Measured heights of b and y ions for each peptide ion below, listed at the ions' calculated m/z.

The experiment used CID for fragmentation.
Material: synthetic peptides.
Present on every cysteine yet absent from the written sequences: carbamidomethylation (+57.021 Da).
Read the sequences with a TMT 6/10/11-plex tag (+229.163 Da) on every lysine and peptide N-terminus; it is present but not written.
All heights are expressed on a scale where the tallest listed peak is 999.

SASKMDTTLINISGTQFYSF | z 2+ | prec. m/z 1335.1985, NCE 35
<pre>
(388.239,20) = b2
(475.271,30) = b3
(753.934,180) = b10++
(792.356,20) = y6
(810.955,529) = b11++
(832.529,130) = b4
(849.378,30) = y7
(867.497,490) = b12++
(911.013,260) = b13++
(936.410,110) = y8
(939.524,100) = b14++
(963.570,170) = b5
(990.048,200) = b15++
(1049.494,90) = y9
(1054.077,370) = b16++
(1078.597,799) = b6
(1098.066,30) = y17++
(1127.611,639) = b17++
(1141.582,10) = y18++
(1163.537,100) = y10
(1177.101,40) = y19++
(1179.644,160) = b7
(1209.143,849) = b18++
(1252.659,400) = b19++
(1276.621,50) = y11
(1280.692,180) = b8
(1393.776,360) = b9
(1490.753,20) = y13
(1506.860,999) = b10
(1591.800,60) = y14
(1620.903,410) = b11
(1706.827,10) = y15
(1733.987,509) = b12
(1821.019,180) = b13
(1878.041,60) = b14
(1979.088,70) = b15
</pre>

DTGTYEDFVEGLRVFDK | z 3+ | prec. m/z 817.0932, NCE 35
<pre>
(345.197,80) = b1
(376.276,460) = y1
(446.245,30) = b2
(447.274,20) = y5++
(491.303,60) = y2
(503.266,30) = b3
(532.327,350) = y7++
(596.848,20) = y8++
(604.314,50) = b4
(638.371,130) = y3
(646.382,40) = y9++
(719.916,799) = y10++
(737.440,130) = y4
(767.377,80) = b5
(777.430,180) = y11++
(841.951,20) = y12++
(856.920,110) = b13++
(893.541,20) = y5
(896.420,110) = b6
(906.454,110) = b14++
(923.483,100) = y13++
(974.007,260) = y14++
(979.989,30) = b15++
(1002.517,130) = y15++
(1006.625,20) = y6
(1011.447,490) = b7
(1037.502,999) = b16++
(1053.041,290) = y16++
(1063.646,100) = y7
(1158.515,80) = b8
(1192.689,30) = y8
(1257.584,80) = b9
(1291.757,30) = y9
(1386.626,90) = b10
(1438.826,20) = y10
(1443.648,20) = b11
(1556.732,10) = b12
</pre>

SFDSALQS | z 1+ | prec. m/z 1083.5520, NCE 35
<pre>
(317.202,20) = b1
(464.271,50) = b2
(579.298,639) = b3
(666.330,190) = b4
(737.367,509) = b5
(850.451,749) = b6
(978.509,999) = b7
</pre>

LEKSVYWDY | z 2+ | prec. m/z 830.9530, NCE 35
<pre>
(343.254,10) = b1
(458.797,60) = b4++
(472.297,30) = b2
(508.331,150) = b5++
(589.863,270) = b6++
(682.903,140) = b7++
(740.416,999) = b8++
(916.587,20) = b4
(1015.655,40) = b5
(1178.719,40) = b6
(1189.609,30) = y7
(1318.652,20) = y8
</pre>

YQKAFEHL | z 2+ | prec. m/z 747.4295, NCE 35
<pre>
(269.161,60) = y2
(393.234,50) = b1
(398.203,20) = y3
(475.297,50) = b4++
(487.287,10) = y6++
(521.292,40) = b2
(545.272,40) = y4
(548.831,150) = b5++
(613.353,879) = b6++
(616.309,60) = y5
(681.882,999) = b7++
(878.550,60) = b3
(949.587,90) = b4
(973.567,70) = y6
(1096.656,110) = b5
(1101.625,50) = y7
(1225.698,260) = b6
</pre>

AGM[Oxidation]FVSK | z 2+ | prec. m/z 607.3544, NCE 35
<pre>
(301.207,629) = b1
(358.229,230) = b2
(376.276,490) = y1
(463.308,999) = y2
(505.264,310) = b3
(562.376,959) = y3
(652.333,300) = b4
(709.445,599) = y4
(751.401,460) = b5
(838.433,200) = b6
(856.480,210) = y5
(913.501,430) = y6
</pre>

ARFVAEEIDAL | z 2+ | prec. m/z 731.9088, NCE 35
<pre>
(452.266,40) = b6++
(516.787,130) = b7++
(573.329,80) = b8++
(581.809,20) = y10++
(630.843,999) = b9++
(666.361,370) = b10++
(703.445,10) = b4
(774.482,10) = b5
(903.525,20) = b6
(1032.568,40) = b7
(1145.652,30) = b8
(1260.679,20) = b9
</pre>

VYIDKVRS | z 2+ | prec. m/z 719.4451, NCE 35
<pre>
(262.151,10) = y2
(329.239,250) = b1
(359.742,80) = y4++
(361.219,20) = y3
(417.256,10) = y5++
(473.798,20) = y6++
(492.302,260) = b2
(539.339,90) = b5++
(555.329,90) = y7++
(588.873,130) = b6++
(605.386,200) = b3
(666.924,999) = b7++
(720.413,10) = b4
(833.504,110) = y5
(946.588,100) = y6
(1077.671,20) = b5
(1109.652,330) = y7
(1176.739,30) = b6
</pre>